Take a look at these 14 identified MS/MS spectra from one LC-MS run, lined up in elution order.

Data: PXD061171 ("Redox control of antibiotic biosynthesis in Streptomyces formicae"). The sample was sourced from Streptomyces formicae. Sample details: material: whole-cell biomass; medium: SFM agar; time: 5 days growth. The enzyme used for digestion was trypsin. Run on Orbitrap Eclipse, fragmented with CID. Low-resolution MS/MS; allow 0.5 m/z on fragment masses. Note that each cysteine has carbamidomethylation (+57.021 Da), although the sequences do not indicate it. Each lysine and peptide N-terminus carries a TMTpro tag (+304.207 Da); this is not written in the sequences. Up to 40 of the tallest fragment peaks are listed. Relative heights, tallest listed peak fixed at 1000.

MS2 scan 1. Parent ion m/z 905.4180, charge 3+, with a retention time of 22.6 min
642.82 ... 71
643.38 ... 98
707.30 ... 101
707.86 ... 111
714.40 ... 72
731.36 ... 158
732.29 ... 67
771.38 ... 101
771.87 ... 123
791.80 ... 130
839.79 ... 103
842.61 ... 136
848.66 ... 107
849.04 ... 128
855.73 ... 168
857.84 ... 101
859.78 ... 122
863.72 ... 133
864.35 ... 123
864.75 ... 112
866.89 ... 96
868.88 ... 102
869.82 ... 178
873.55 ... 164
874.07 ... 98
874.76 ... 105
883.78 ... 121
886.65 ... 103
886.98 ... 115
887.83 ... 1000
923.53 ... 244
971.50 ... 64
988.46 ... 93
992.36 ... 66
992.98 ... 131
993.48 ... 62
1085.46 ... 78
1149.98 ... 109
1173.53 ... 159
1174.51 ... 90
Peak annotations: y7 at 731.36; y9 +EQ at 988.46; y11 +GQ at 1173.53; b3 +NSH at 643.38; b5 +AQ at 842.61; b17^2 at 1085.46; b18^2 +E at 1149.98; y7+i at 732.29; y11+i at 1174.51
Best candidate: NSHAQEQGQEQGQEQGQEQGGR
Match probability: 0.99
Alternatives: nothing close
Chemical formula: C100[13C]7H169N37[15N]2O44
Mass error: -1.5 ppm
Explained intensity: 18%
Measured neutral mass: 2713.232 Da
Order not shown by the fragments: N1-H3, A4-Q5, E6-Q11, G12-Q13, E14-Q15, G16-Q17, Q19-R22

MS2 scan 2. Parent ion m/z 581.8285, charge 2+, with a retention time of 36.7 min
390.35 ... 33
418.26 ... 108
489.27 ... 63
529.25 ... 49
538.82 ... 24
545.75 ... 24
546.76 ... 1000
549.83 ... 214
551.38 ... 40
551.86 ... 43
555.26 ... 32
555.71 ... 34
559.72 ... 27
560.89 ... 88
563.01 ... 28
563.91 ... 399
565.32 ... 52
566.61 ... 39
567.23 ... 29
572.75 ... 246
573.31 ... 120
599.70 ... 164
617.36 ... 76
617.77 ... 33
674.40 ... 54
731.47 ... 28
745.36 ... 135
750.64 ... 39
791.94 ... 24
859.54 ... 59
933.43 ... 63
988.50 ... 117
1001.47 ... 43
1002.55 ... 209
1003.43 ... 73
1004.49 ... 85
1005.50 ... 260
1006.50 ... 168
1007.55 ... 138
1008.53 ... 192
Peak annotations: y7 at 745.36; b1 +L at 418.26; b3 +AQ at 617.36; b5 +GG at 731.47; b6 +Q at 859.54; b7 +E at 988.50; y5-NH3 at 529.25; a1 at 390.35; precursor-H2O^2 at 572.75
Best candidate: LAQGGQER
Match probability: 0.99
Alternatives: nothing close
Chemical formula: C42[13C]7H84N14[15N]2O16
Mass error: -0.2 ppm
Explained intensity: 18%
Measured neutral mass: 1161.642 Da
Order not shown by the fragments: A2-Q3

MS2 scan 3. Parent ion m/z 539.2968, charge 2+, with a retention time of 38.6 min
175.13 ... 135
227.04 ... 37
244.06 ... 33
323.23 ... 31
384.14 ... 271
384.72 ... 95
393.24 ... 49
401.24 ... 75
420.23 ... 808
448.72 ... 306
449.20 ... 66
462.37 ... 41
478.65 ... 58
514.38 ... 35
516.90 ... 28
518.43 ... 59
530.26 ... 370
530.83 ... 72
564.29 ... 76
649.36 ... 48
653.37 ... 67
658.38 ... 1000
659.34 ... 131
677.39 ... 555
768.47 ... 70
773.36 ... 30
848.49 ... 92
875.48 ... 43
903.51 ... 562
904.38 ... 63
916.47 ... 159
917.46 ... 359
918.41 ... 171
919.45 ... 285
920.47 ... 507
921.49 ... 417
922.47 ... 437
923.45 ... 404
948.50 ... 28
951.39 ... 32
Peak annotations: y1 +R at 175.13; y3 +PE at 401.24; y4 +L at 514.38; y6 +GS at 658.38; b1 +D at 420.23; b3 +GS at 564.29; b4 +L at 677.39; b6 +PE at 903.51; y3-NH3 at 384.14; a2 at 449.20; a4 at 649.36; a6 at 875.48; precursor-H2O^2 at 530.26; b6+i at 904.38
Best candidate: DGSLPER
Match probability: 0.95
Alternatives: nothing close
Chemical formula: C39[13C]7H77N11[15N]2O16
Mass error: +0.3 ppm
Explained intensity: 51%
Measured neutral mass: 1076.579 Da
Order not shown by the fragments: G2-S3, P5-E6

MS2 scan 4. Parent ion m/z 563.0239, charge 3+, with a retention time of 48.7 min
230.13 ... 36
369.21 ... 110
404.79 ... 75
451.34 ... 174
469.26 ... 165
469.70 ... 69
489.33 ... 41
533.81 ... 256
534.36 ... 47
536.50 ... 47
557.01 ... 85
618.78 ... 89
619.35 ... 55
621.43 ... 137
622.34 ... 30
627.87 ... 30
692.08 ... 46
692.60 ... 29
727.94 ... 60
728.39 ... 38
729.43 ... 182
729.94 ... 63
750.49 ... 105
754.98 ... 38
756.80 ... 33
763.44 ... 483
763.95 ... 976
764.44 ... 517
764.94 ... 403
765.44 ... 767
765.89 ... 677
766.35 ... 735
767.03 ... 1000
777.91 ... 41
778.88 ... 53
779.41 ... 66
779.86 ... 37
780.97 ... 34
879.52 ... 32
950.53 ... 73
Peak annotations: y1 +K at 451.34; y3 +GI at 621.43; y4 +E at 750.49; y5 +E at 879.52; y6 +A at 950.53; b1^2 +K at 369.21; b2^2 +A at 404.79; b3^2 +E at 469.26; b4^2 +E at 533.81; b6^2 +GI at 618.78; precursor-H2O^3 at 557.01; y3+i at 622.34
Best candidate: KAEEGIK
Match probability: 0.90
Alternatives: nothing close
Chemical formula: C57[13C]21H134N12[15N]6O21
Mass error: +0.1 ppm
Explained intensity: 17%
Measured neutral mass: 1686.050 Da
Order not shown by the fragments: G5-I6

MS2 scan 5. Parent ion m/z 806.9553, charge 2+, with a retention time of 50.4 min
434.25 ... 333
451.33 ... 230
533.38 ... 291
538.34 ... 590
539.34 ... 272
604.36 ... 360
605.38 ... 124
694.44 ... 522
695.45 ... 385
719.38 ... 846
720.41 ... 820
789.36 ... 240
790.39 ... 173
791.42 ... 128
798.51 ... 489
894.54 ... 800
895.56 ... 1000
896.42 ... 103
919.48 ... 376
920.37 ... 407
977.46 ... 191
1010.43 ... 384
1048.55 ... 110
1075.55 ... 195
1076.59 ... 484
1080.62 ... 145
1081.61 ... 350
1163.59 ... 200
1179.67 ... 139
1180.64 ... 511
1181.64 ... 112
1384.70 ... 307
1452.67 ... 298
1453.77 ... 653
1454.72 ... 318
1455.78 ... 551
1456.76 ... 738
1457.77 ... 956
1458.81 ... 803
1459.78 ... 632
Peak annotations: y1 +K at 451.33; y2 +S at 538.34; y4 +GV at 694.44; y6 +AE at 894.54; y8 +AD at 1080.62; y9 +V at 1179.67; b1 +E at 434.25; b2 +V at 533.38; b3 +A at 604.36; b4 +D at 719.38; b6 +AE at 919.48; b8 +GV at 1075.55; y2+i at 539.34; b3+i at 605.38
Best candidate: EVADAEGVSK
Match probability: 0.99
Alternatives: nothing close
Chemical formula: C57[13C]14H119N13[15N]4O24
Mass error: -0.3 ppm
Explained intensity: 32%
Measured neutral mass: 1611.896 Da
Order not shown by the fragments: A5-E6, G7-V8

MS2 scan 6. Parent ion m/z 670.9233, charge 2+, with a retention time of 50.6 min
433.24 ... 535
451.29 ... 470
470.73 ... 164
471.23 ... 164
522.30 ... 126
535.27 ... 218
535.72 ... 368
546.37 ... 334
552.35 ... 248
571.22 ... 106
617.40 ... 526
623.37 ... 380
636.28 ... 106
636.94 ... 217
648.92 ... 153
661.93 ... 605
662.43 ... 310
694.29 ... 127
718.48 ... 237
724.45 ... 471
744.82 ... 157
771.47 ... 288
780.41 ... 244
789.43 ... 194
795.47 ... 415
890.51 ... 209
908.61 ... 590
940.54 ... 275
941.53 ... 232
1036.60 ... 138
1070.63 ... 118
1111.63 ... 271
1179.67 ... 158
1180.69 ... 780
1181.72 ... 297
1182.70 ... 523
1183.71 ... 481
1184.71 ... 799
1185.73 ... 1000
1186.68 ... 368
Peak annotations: y1 +K at 451.29; y2 +T at 552.35; y3 +A at 623.37; y4 +T at 724.45; y5 +A at 795.47; y6 +L at 908.61; b1 +Q at 433.24; b2 +L at 546.37; b3 +A at 617.40; b4 +T at 718.48; b5 +A at 789.43; b6 +T at 890.51; y2-NH3 at 535.27; b5-H2O at 771.47; precursor-H2O^2 at 661.93
Best candidate: QLATATK
Match probability: 0.99
Alternatives: nothing close
Chemical formula: C47[13C]14H107N11[15N]4O17
Mass error: +0.0 ppm
Explained intensity: 43%
Measured neutral mass: 1339.832 Da
Order not shown by the fragments: none

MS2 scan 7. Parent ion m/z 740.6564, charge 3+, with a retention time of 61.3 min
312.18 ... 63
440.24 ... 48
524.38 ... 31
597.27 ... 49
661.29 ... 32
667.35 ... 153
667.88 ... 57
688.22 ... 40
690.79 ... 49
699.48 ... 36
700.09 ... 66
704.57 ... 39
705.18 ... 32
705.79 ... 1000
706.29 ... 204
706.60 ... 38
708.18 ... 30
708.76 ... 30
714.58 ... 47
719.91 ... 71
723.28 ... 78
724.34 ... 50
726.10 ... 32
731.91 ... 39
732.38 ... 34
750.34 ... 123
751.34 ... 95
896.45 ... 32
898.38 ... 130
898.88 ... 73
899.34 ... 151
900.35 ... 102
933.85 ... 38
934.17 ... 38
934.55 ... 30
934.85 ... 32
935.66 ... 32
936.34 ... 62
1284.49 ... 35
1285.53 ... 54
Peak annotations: y2 +HR at 312.18; y4 +PD at 524.38; y6 +PE at 750.34; y7 +W at 936.34; y11^2 at 661.29; b5 at 899.34; b9 at 1284.49; b5+i at 900.35
Best candidate: DGFDCPGCAWPEPDHR
Match probability: 0.90
Alternatives: nothing close
Chemical formula: C89[13C]7H135N25[15N]2O30S2
Mass error: -0.5 ppm
Explained intensity: 18%
Measured neutral mass: 2218.947 Da
Order not shown by the fragments: D1-C5, P6-A9, P11-E12, P13-D14, H15-R16

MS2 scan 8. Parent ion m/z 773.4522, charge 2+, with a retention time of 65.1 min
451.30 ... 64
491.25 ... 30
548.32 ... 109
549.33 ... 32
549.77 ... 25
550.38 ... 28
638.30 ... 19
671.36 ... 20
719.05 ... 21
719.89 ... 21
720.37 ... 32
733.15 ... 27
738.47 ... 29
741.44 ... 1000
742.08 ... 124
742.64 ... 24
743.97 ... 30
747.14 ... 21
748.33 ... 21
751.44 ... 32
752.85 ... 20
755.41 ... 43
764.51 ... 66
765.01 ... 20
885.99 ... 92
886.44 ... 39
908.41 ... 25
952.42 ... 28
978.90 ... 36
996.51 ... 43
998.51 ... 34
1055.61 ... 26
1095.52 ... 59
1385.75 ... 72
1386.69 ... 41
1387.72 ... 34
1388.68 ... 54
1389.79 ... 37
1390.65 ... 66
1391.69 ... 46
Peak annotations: y1 +K at 451.30; y2 +V at 550.38; y4 +AV at 720.37; y7 +M(+15.99)ST at 1055.61; b1 +W at 491.25; b2 +M(+15.99) at 638.30; b6 at 996.51; b7 +V at 1095.52; precursor-H2O^2 at 764.51
Best candidate: WM(+15.99)STAVVK
Match probability: 0.90
Alternatives: nothing close
Chemical formula: C58[13C]14H118N12[15N]4O18S
Mass error: +1.1 ppm
Explained intensity: 14%
Measured neutral mass: 1544.890 Da
Order not shown by the fragments: S3-T4, A5-V6

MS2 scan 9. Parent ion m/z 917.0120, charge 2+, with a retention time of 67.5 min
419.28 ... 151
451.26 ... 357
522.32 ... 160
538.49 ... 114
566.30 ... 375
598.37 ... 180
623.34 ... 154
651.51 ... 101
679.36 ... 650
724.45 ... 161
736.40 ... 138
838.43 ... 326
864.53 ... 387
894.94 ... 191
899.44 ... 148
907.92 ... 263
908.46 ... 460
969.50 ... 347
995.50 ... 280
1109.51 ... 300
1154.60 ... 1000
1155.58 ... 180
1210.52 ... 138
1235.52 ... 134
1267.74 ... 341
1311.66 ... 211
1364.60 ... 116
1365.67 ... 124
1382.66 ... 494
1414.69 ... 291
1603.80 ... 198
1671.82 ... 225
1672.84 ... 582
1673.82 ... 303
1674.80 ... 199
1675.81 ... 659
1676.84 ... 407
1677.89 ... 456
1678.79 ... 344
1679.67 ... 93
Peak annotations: y1 +K at 451.26; y2 +A at 522.32; y3 +T at 623.34; y4 +T at 724.45; y5 +N at 838.43; y6 +M at 969.50; y8 +GQ at 1154.60; y9 +I at 1267.74; y10 +F at 1414.69; b1 +N at 419.28; b2 +F at 566.30; b3 +I at 679.36; b4 +G at 736.40; b5 +Q at 864.53; b6 +M at 995.50; b7 +N at 1109.51; b8 +T at 1210.52; b9 +T at 1311.66; b10 +A at 1382.66; b10-H2O at 1364.60; b10-NH3 at 1365.67; a3 at 651.51; precursor-H2O^2 at 908.46; y8+i at 1155.58
Best candidate: NFIGQMNTTAK
Match probability: 0.99
Alternatives: nothing close
Chemical formula: C68[13C]14H135N17[15N]4O23S
Mass error: -0.9 ppm
Explained intensity: 62%
Measured neutral mass: 1832.009 Da
Order not shown by the fragments: none

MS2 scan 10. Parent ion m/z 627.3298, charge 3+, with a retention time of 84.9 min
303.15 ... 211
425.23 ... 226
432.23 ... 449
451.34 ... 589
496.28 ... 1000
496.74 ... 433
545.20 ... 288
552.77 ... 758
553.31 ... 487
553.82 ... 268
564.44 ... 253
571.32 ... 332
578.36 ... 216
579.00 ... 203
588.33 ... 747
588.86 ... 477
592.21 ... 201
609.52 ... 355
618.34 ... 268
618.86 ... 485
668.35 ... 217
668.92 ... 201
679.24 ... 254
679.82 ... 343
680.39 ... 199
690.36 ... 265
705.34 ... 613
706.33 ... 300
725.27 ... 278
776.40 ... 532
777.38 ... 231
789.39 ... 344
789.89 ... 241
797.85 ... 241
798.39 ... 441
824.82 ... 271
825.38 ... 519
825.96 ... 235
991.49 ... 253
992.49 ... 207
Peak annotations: y3 +AGR at 303.15; y4 +E at 432.23; y5 +I at 545.20; y6 +C at 705.34; y7 +A at 776.40; b6 at 991.49; b7^2 +L at 552.77; b8^2 +A at 588.33; b9^2 +C at 668.35; b10^2 +I at 725.27; b11^2 +E at 789.39; b12^2 +A at 825.38; y6+i at 706.33; y7+i at 777.38
Best candidate: ITEDEVLACIEAGR
Match probability: 0.90
Alternatives: nothing close
Chemical formula: C73[13C]7H135N19[15N]2O28S
Mass error: -0.3 ppm
Explained intensity: 40%
Measured neutral mass: 1878.968 Da
Order not shown by the fragments: I1-V6, G13-R14

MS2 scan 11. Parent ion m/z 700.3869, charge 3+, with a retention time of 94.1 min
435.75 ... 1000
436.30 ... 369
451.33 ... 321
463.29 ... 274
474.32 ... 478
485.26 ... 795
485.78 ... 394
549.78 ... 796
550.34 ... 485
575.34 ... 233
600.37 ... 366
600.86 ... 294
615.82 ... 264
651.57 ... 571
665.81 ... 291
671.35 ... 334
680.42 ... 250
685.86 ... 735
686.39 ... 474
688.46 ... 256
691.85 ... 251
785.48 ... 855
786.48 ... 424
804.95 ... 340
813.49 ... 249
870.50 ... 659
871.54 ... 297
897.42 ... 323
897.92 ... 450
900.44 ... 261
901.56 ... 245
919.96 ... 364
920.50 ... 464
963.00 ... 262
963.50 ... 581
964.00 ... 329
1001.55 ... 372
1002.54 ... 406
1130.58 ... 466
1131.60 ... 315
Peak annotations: y3 +WIR at 474.32; y4 +T at 575.34; y5 +L at 688.46; y6 +P at 785.48; y7 +D at 900.44; y8 +T at 1001.55; y9 +E at 1130.58; y10^2 +V at 615.82; b2 +GT at 463.29; b6 at 870.50; b8^2 +VE at 549.78; b9^2 +T at 600.37; b13^2 at 813.49; b15^2 +WI at 963.50; y6+i at 786.48; b6+i at 871.54; y9+i at 1131.60
Best candidate: GTPPNVVETDPLTWIR
Match probability: 0.99
Alternatives: nothing close
Chemical formula: C89[13C]7H152N22[15N]2O28
Mass error: +0.3 ppm
Explained intensity: 42%
Measured neutral mass: 2098.139 Da
Order not shown by the fragments: G1-T2, P3-V6, W14-I15

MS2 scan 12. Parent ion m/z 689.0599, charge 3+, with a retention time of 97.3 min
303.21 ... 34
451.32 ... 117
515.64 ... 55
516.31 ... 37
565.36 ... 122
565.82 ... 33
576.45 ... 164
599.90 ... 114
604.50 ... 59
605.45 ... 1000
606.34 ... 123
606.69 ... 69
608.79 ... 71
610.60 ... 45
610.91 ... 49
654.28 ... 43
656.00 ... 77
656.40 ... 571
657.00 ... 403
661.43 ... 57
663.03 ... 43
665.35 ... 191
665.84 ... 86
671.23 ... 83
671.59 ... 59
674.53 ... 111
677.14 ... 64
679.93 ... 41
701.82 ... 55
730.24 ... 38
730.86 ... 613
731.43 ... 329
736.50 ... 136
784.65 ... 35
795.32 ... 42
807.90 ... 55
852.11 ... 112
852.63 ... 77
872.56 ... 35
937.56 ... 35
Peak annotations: y1 +K at 451.32; y3 +PG at 605.45; y3^2 at 303.21; y4 +M at 736.50; y10^2 at 656.00; b8^2 at 565.36; b10^2 +SL at 665.35; b11^2 +M at 730.86; b9-H2O^2 at 599.90; y3+i at 606.34
Best candidate: TTTFGAFVSLMPGK
Match probability: 0.90
Alternatives: nothing close
Chemical formula: C83[13C]14H155N17[15N]4O25S
Mass error: +0.2 ppm
Explained intensity: 46%
Measured neutral mass: 2064.158 Da
Order not shown by the fragments: T1-F4, G5-V8, S9-L10, P12-G13

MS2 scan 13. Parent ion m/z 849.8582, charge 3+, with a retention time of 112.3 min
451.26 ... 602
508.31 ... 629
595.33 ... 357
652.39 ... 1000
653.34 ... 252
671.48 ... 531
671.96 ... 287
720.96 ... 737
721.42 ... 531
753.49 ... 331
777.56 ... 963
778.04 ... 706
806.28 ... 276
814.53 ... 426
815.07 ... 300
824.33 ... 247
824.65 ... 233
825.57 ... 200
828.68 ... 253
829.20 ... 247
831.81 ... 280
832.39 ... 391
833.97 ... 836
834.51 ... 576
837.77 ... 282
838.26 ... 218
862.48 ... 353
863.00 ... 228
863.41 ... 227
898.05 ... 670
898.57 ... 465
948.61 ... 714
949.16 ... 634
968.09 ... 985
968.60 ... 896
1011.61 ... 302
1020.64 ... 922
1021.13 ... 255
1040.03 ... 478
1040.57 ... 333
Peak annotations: y1 +K at 451.26; y2 +G at 508.31; y3 +S at 595.33; y4 +G at 652.39; y6 +AT at 824.33; b5 at 814.53; b10^2 at 671.48; b11^2 +V at 720.96; b12^2 +L at 777.56; b13^2 +I at 833.97; b14^2 +G at 862.48; b15^2 +A at 898.05; b16^2 +T at 948.61; b18^2 +GS at 1020.64; b18-H2O^2 at 1011.61; y5 or y13^2 at 753.49
Best candidate: VLPVTDLSLVVLIGATGSGK
Match probability: 0.90
Alternatives: nothing close
Chemical formula: C104[13C]14H205N23[15N]4O33
Mass error: -0.6 ppm
Explained intensity: 50%
Measured neutral mass: 2546.553 Da
Order not shown by the fragments: V1-T5, D6-V10

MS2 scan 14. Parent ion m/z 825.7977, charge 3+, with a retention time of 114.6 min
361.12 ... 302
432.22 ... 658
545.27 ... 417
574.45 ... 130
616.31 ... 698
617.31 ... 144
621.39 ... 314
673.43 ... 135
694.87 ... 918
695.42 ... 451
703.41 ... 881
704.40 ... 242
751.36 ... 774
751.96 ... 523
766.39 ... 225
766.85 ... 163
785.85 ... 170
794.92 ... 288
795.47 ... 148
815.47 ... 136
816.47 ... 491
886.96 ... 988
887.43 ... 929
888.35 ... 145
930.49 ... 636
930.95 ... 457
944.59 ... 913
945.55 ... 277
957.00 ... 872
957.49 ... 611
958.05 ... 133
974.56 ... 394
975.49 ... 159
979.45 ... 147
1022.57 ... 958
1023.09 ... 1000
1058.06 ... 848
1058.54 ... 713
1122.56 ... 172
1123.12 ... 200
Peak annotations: y3 +EGR at 361.12; y4 +A at 432.22; y5 +L at 545.27; y6 +A at 616.31; y7 +S at 703.41; y8 +L at 816.47; y9 +A at 887.43; y10 +S at 974.56; y15^2 at 766.39; b3 +AVV at 574.45; b4 +V at 673.43; b6 +AA at 815.47; b7 +E at 944.59; b11^2 at 694.87; b12^2 +L at 751.36; b13^2 +S at 794.92; b15^2 +AL at 886.96; b16^2 +S at 930.49; b18^2 +AL at 1022.57; b19^2 +A at 1058.06; b20^2 +E at 1123.12; b13-H2O^2 at 785.85; b17-H2O^2 at 957.00; y6+i at 617.31; y7+i at 704.40; y9+i at 888.35; b7+i at 945.55; y10+i at 975.49
Best candidate: AVVVAAEPAEFLSALSALAEGR
Match probability: 0.99
Alternatives: nothing close
Chemical formula: C105[13C]7H184N26[15N]2O34
Mass error: +0.3 ppm
Explained intensity: 74%
Measured neutral mass: 2474.371 Da
Order not shown by the fragments: A1-V3, P8-F11, G21-R22